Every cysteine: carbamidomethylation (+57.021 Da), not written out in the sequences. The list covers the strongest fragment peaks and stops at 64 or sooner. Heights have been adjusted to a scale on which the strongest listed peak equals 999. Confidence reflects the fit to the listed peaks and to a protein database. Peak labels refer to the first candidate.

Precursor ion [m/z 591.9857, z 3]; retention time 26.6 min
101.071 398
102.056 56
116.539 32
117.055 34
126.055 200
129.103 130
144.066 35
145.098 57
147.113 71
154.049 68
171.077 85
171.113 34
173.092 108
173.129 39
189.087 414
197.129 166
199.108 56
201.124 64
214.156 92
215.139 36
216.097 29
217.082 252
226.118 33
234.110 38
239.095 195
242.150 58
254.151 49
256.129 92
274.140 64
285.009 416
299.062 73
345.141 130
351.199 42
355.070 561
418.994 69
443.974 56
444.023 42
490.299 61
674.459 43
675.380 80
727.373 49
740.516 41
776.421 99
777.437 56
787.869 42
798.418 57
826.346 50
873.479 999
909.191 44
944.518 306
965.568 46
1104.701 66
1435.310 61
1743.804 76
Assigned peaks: 101.071 [Imm-Q] | 102.056 [Imm-E] | 129.103 [y1-H2O] | 147.113 [y1] | 189.087 [a2] | 217.082 [b2] | 256.129 [int(TAT-H2O)] | 274.140 [int(TAT)] | 345.141 [b3] | 490.299 [y4] | 675.380 [y6] | 776.421 [y7] | 873.479 [y8] | 944.518 [y9]
Best hit: SEQLTATVAPTNATNKK - 0.99
Formula: C74H128N22O28
Calculated monoisotopic mass: 1772.9268 Da
Error: +4.7 ppm
Matched intensity: 48%
Cleavages seen: 8 of 16
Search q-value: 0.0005

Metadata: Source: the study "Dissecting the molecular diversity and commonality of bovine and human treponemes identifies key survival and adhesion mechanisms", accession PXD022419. Conditions of this sample: material: cell pellet. Proteins were cut into peptides with trypsin. Spectra were acquired on Q Exactive.